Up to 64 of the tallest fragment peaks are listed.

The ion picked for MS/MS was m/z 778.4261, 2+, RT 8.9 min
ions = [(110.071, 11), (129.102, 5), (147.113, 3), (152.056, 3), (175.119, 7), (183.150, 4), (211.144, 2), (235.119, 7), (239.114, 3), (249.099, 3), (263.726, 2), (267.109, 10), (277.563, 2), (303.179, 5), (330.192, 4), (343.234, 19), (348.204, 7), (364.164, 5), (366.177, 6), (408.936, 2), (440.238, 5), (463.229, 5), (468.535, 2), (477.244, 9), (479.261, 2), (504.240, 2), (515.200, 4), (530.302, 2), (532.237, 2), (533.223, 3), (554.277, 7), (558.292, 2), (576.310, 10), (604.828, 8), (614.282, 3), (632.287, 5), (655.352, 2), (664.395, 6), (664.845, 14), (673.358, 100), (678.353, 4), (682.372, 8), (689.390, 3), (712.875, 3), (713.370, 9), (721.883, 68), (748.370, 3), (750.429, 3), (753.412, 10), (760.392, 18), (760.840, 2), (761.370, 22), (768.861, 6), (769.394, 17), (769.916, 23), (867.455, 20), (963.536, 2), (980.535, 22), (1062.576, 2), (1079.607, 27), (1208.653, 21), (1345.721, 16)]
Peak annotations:
110.071  imm. H
175.119  y1
183.150  a2
211.144  b2
235.119  int PH
239.114  int HE-CO
249.099  int HE-H2O
267.109  int HE
303.179  y2
330.192  b3-H2O
348.204  b3
364.164  int PHE
366.177  int HEV
440.238  y3
463.229  int PHEV
477.244  b4
479.261  int HEVL
554.277  y4
576.310  b5
604.828  y10^2+
664.845  y11-NH3^2+
673.358  y11^2+
682.372  y5
689.390  b6
712.875  y12-H2O^2+
713.370  y12-NH3^2+
721.883  y12^2+
753.412  y6
769.916  parent-NH3^2+
867.455  y7
980.535  y8
1062.576  y9-NH3
1079.607  y9
1208.653  y10
1345.721  y11
Top candidate: IPHEVLNAKNHQR
Posterior probability: 99%
Runners-up: -
Formula: C67H110N24O19; Precursor error: -0.2 ppm; Intensity explained: 76%; Bonds covered: 12 of 12; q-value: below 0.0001; Protein's organism: Akkermansia muciniphila

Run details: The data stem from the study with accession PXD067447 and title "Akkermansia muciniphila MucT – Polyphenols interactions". Species of origin: Akkermansia muciniphila ATCC BAA-835. The sample: strain: MucT (ATCC BAA-835); material: cells; medium: basal medium; treatment: vehicle control; time: 12 h. Peptides were produced with trypsin as the protease. The instrument was Orbitrap Exploris 480, and the fragmentation method was HCD.